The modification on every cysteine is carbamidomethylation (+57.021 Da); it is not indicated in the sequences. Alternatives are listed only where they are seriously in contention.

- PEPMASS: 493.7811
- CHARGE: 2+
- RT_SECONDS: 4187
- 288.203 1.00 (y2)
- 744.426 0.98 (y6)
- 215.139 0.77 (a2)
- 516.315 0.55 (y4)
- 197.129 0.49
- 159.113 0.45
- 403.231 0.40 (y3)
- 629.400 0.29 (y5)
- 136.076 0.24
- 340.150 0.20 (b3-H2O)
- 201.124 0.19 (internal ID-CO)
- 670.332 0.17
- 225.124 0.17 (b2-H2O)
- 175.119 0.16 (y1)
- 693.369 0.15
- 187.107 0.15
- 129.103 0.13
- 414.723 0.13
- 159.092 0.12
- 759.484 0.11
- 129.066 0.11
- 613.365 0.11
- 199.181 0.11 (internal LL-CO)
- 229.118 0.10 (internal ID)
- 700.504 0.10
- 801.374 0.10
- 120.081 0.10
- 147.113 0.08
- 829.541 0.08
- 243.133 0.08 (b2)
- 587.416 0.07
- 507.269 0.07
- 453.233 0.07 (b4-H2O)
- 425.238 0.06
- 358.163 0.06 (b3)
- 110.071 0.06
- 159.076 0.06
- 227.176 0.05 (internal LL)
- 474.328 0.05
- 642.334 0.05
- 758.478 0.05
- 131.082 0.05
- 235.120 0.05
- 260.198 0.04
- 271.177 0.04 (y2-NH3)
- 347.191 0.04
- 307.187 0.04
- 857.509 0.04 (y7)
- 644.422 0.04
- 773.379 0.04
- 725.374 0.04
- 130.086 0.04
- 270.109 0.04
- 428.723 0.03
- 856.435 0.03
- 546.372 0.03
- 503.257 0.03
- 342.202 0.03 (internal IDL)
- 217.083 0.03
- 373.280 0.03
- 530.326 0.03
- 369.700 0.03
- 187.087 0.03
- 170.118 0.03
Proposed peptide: EIDLLDIR [good]
Theoretical neutral mass: 985.5444 Da | Explained intensity: 57% | Cleavages seen: 7 of 7 | Order taken from the database: none

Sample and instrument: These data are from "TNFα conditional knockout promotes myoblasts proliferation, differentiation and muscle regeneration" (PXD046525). The sample was obtained from Mus musculus. Sample details: material: primary myoblasts; genotype: floxed control (Tnf flox); time: 2 days differentiation; extract: cytoplasmic protein fraction. Digestion protease: trypsin. Note that the data were acquired on Orbitrap Exploris 480 with HCD fragmentation.